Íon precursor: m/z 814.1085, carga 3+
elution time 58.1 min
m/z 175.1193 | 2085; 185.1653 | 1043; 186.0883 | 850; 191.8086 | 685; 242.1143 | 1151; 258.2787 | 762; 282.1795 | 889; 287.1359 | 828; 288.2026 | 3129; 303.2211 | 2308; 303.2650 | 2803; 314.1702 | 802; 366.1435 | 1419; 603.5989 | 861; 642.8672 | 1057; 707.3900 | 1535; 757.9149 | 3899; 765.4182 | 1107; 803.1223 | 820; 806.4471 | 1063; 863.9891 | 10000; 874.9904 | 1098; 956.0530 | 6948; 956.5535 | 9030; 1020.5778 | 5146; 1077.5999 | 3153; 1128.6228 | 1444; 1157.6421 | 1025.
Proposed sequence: GAGTNEK[Propionyl]VLTEIIASRTPEELR (40%)
Peak assignments: y1+ = 175.12; b3+ = 186.09; b4+ = 287.14; y2+ = 288.20; EK[Propionyl] internal = 314.17; y11++ = 642.87; y12++ = 707.39; y13++ = 757.91; y15++ = 863.99; y16++ = 956.05; y16++ isotope = 956.55; y17++ = 1020.58; y18++ = 1077.60

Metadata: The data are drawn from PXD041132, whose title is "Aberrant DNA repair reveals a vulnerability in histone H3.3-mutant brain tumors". Species of origin: Homo sapiens. Sample details: run type: blank. Proteolytic enzyme: trypsin. MS instrument: Q Exactive HF | fragmentation: HCD.